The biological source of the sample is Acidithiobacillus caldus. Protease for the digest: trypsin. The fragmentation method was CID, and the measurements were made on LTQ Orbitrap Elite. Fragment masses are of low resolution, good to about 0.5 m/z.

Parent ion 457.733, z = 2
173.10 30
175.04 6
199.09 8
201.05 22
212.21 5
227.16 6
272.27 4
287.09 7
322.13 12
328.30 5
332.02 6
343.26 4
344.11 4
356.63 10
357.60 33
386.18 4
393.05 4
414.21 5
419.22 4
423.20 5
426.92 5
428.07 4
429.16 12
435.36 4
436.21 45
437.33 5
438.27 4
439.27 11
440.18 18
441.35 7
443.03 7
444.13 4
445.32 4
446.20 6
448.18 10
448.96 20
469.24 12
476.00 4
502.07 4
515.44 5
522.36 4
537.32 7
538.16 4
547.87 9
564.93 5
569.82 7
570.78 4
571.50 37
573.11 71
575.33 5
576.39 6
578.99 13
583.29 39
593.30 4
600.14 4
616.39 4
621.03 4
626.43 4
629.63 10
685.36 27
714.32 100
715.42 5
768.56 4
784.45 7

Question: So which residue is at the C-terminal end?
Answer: R (arginine).

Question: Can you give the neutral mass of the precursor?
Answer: The expression (m/z − 1.00728) × 2 evaluates to 913.451 Da.

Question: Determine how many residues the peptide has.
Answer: Residues: 7.

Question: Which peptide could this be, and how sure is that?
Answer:
1. SLMNFFR (99%)

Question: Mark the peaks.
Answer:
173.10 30 a2
175.04 6 y1
199.09 8 ?
201.05 22 b2
212.21 5 ?
227.16 6 ?
272.27 4 ?
287.09 7 ?
322.13 12 y2
328.30 5 ?
332.02 6 ?
343.26 4 ?
344.11 4 ?
356.63 10 ?
357.60 33 y5(2+)
386.18 4 ?
393.05 4 ?
414.21 5 ?
419.22 4 ?
423.20 5 ?
426.92 5 ?
428.07 4 ?
429.16 12 b4-NH3
435.36 4 ?
436.21 45 ?
437.33 5 ?
438.27 4 ?
439.27 11 ?
440.18 18 ?
441.35 7 ?
443.03 7 ?
444.13 4 ?
445.32 4 ?
446.20 6 b4
448.18 10 ?
448.96 20 prec-H2O(2+)
469.24 12 y3
476.00 4 ?
502.07 4 ?
515.44 5 ?
522.36 4 ?
537.32 7 ?
538.16 4 ?
547.87 9 ?
564.93 5 ?
569.82 7 ?
570.78 4 ?
571.50 37 ?
573.11 71 ?
575.33 5 b5-H2O
576.39 6 ?
578.99 13 ?
583.29 39 y4
593.30 4 b5
600.14 4 ?
616.39 4 ?
621.03 4 ?
626.43 4 ?
629.63 10 ?
685.36 27 ?
714.32 100 y5
715.42 5 y5 M+1
768.56 4 ?
784.45 7 ?

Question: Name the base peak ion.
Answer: The peak at m/z 714.32 comes from y5, that is, the last 5 residues (MNFFR), charge 1+.

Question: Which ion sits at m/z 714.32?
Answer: Peak m/z 714.32 -> y5: the last 5 residues (MNFFR), charge 1+.

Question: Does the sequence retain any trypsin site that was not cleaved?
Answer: Missed cleavages: none.